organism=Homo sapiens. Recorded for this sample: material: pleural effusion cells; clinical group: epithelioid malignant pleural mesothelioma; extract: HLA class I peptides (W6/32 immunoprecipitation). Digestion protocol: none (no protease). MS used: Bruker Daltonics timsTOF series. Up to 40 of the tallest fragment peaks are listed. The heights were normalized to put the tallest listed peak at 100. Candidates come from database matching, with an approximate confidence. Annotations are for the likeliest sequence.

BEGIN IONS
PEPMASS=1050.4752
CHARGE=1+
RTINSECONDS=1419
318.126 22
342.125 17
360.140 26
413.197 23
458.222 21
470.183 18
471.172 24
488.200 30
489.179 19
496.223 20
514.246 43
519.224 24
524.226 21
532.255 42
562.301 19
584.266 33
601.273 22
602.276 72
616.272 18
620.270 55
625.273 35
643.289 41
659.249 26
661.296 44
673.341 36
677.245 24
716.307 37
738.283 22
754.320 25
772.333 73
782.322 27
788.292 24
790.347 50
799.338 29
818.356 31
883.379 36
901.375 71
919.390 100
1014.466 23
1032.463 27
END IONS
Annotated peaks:
  318.126 b3
  413.197 b4-H2O
  489.179 internal-TEEE
  514.246 b5-H2O
  519.224 y4
  532.255 b5
  620.270 y5
  643.289 b6-H2O
  661.296 b6
  772.333 b7-H2O
  901.375 b8-H2O
  1032.463 prec-H2O
Best match: SETITEEEL (leaning) / STEITEEEL (doubtful)
The fragments do not clearly separate these candidates.
Observed mass: 1049.468 Da
Likely interfering peptide: EETQIDTTL, charge 1, m/z 1049.50; its peaks: b3 360.140, b4 488.200, y5 562.301, b5 601.273, b6 716.307